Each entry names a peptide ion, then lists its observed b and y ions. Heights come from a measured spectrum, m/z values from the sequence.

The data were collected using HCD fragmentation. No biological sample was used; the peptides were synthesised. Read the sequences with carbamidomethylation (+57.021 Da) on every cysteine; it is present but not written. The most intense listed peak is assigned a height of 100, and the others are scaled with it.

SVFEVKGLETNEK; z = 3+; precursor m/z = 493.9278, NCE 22
(147.113, 1%) [y1] (187.108, 12%) [b2] (276.155, 1%) [y2]
(334.176, 1%) [b3] (390.198, 1%) [y3] (459.748, 1%) [y8^2+]
(463.219, 1%) [b4] (491.246, 1%) [y4] (509.282, 5%) [y9^2+]
(562.287, 1%) [b5] (573.804, 6%) [y10^2+] (620.289, 1%) [y5]
(647.338, 100%) [y11^2+] (667.335, 1%) [b12^2+] (690.382, 1%) [b6]
(696.872, 1%) [y12^2+] (733.373, 1%) [y6] (747.404, 1%) [b7]
(790.394, 2%) [y7] (918.489, 1%) [y8] (1017.557, 1%) [y9]

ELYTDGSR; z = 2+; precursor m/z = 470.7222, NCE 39
(175.119, 24%) [y1] (243.134, 8%) [b2] (262.151, 2%) [y2]
(319.172, 100%) [y3] (434.199, 50%) [y4] (535.247, 57%) [y5]
(698.310, 28%) [y6]

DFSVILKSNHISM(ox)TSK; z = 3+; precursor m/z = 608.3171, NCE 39
(147.113, 59%) [y1] (234.145, 50%) [y2] (263.103, 100%) [b2]
(335.193, 32%) [y3] (350.135, 52%) [b3] (410.205, 8%) [y7^2+]
(449.203, 14%) [b4] (467.227, 15%) [y8^2+] (482.228, 10%) [y4]
(510.743, 10%) [y9^2+] (562.287, 8%) [b5] (569.260, 63%) [y5]
(571.304, 3%) [b10^2+] (574.790, 26%) [y10^2+] (631.332, 31%) [y11^2+]
(675.371, 6%) [b6] (682.344, 29%) [y6] (687.874, 11%) [y12^2+]
(737.408, 7%) [y13^2+] (780.924, 5%) [y14^2+] (819.403, 13%) [y7]
(933.446, 10%) [y8] (1020.478, 34%) [y9] (1148.573, 19%) [y10]
(1261.657, 7%) [y11]

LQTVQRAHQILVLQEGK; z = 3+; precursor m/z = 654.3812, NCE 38
(147.113, 34%) [y1] (204.134, 78%) [y2] (242.150, 98%) [b2]
(333.177, 49%) [y3] (343.198, 17%) [b3] (461.235, 30%) [y4]
(467.764, 69%) [b8^2+] (531.794, 100%) [b9^2+] (574.320, 82%) [y5]
(588.336, 62%) [b10^2+] (644.878, 26%) [b11^2+] (673.388, 37%) [y6]
(694.412, 19%) [b12^2+] (726.426, 11%) [b6] (760.439, 9%) [y13^2+]
(786.472, 33%) [y7] (797.463, 17%) [b7] (809.973, 7%) [y14^2+]
(860.497, 26%) [y15^2+] (899.556, 13%) [y8] (934.522, 45%) [b8]
(1027.615, 7%) [y9] (1062.580, 6%) [b9] (1175.664, 2%) [b10]
(1387.817, 6%) [b12]

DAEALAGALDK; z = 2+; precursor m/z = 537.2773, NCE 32
(147.113, 34%) [y1] (187.071, 81%) [b2] (262.140, 25%) [y2]
(316.114, 71%) [b3] (344.205, 5%) [y7^2+] (375.224, 16%) [y3]
(387.151, 40%) [b4] (446.261, 9%) [y4] (500.235, 8%) [b5]
(503.282, 68%) [y5] (571.272, 3%) [b6] (574.320, 100%) [y6]
(687.404, 63%) [y7] (758.441, 68%) [y8] (887.483, 28%) [y9]

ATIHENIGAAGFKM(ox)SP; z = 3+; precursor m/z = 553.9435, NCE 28
(116.071, 100%) [y1] (173.092, 14%) [b2] (203.103, 34%) [y2]
(313.154, 5%) [y5^2+] (333.664, 10%) [b6^2+] (341.665, 12%) [y6^2+]
(350.138, 13%) [y3] (377.184, 15%) [y7^2+] (390.206, 7%) [b7^2+]
(418.717, 21%) [b8^2+] (454.235, 14%) [b9^2+] (478.233, 27%) [y4]
(518.265, 8%) [b11^2+] (552.278, 22%) [b5] (554.776, 24%) [y11^2+]
(625.301, 26%) [y5] (666.321, 84%) [b6] (682.323, 86%) [y6]
(687.827, 5%) [y13^2+] (729.364, 6%) [b14^2+] (753.360, 45%) [y7]
(772.880, 23%) [b15^2+] (779.405, 37%) [b7] (824.397, 17%) [y8]
(836.426, 81%) [b8] (881.419, 21%) [y9] (907.463, 68%) [b9]
(978.500, 10%) [b10]

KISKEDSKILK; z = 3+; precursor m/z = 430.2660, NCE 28
(147.113, 72%) [y1] (187.144, 25%) [y3^2+] (242.186, 17%) [b2]
(260.197, 22%) [y2] (294.708, 63%) [y5^2+] (329.218, 7%) [b3]
(351.195, 9%) [b6^2+] (352.221, 8%) [y6^2+] (373.281, 18%) [y3]
(458.759, 10%) [b8^2+] (480.790, 14%) [y8^2+] (515.301, 26%) [b9^2+]
(524.306, 100%) [y9^2+] (571.843, 35%) [b10^2+] (580.848, 97%) [y10^2+]
(701.383, 28%) [b6] (703.435, 16%) [y6] (788.415, 19%) [b7]
(832.477, 28%) [y7] (916.510, 8%) [b8] (960.572, 6%) [y8]

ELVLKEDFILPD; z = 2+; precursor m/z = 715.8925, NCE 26
(231.098, 100%) [y2] (243.134, 2%) [b2] (342.202, 2%) [b3]
(344.182, 9%) [y3] (455.286, 1%) [b4] (487.763, 1%) [b8^2+]
(544.305, 1%) [b9^2+] (583.381, 2%) [b5] (712.424, 1%) [b6]
(827.451, 2%) [b7] (974.519, 7%) [b8] (976.499, 1%) [y8]
(1087.603, 17%) [b9] (1089.583, 1%) [y9] (1188.651, 1%) [y10]
(1200.688, 33%) [b10]

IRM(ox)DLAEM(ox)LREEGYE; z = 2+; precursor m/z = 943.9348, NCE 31
(148.060, 19%) [y1] (270.192, 19%) [b2] (311.124, 14%) [y2]
(532.255, 100%) [b4] (760.366, 50%) [b12^2+] (845.419, 41%) [b7]
(870.408, 30%) [b14^2+] (895.416, 22%) [y7] (1042.451, 28%) [y8]
(1355.615, 52%) [y11]

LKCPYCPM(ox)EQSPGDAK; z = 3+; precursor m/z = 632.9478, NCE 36
(147.113, 22%) [y1] (218.150, 58%) [y2] (242.186, 35%) [b2]
(244.129, 5%) [y5^2+] (331.670, 2%) [b5^2+] (333.177, 6%) [y3]
(390.198, 9%) [y4] (402.217, 37%) [b3] (411.685, 5%) [b6^2+]
(487.251, 100%) [y5] (538.240, 38%) [y10^2+] (574.283, 60%) [y6]
(618.255, 8%) [y11^2+] (662.333, 9%) [b5] (702.342, 14%) [y7]
(822.364, 12%) [b6] (831.384, 33%) [y8] (978.420, 10%) [y9]
(1075.472, 21%) [y10] (1235.503, 2%) [y11]

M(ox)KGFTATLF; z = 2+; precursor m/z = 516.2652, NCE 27
(166.086, 83%) [y1] (276.138, 3%) [b2] (279.170, 40%) [y2]
(326.660, 2%) [b6^2+] (333.159, 2%) [b3] (377.184, 22%) [b7^2+]
(380.218, 2%) [y3] (433.726, 3%) [b8^2+] (480.228, 3%) [b4]
(552.303, 1%) [y5] (581.275, 5%) [b5] (652.312, 21%) [b6]
(753.360, 100%) [b7] (866.444, 44%) [b8]

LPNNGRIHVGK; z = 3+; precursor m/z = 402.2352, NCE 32
(147.113, 29%) [y1] (204.134, 78%) [y2] (211.144, 5%) [b2]
(220.634, 1%) [y4^2+] (303.203, 38%) [y3] (326.680, 1%) [b6^2+]
(383.738, 5%) [y7^2+] (439.230, 1%) [b4] (440.262, 9%) [y4]
(440.759, 21%) [y8^2+] (451.751, 4%) [b8^2+] (497.781, 66%) [y9^2+]
(529.796, 2%) [b10^2+] (546.307, 100%) [y10^2+] (553.346, 3%) [y5]
(652.353, 8%) [b6] (765.437, 1%) [b7] (766.468, 7%) [y7]
(880.511, 14%) [y8] (994.554, 15%) [y9]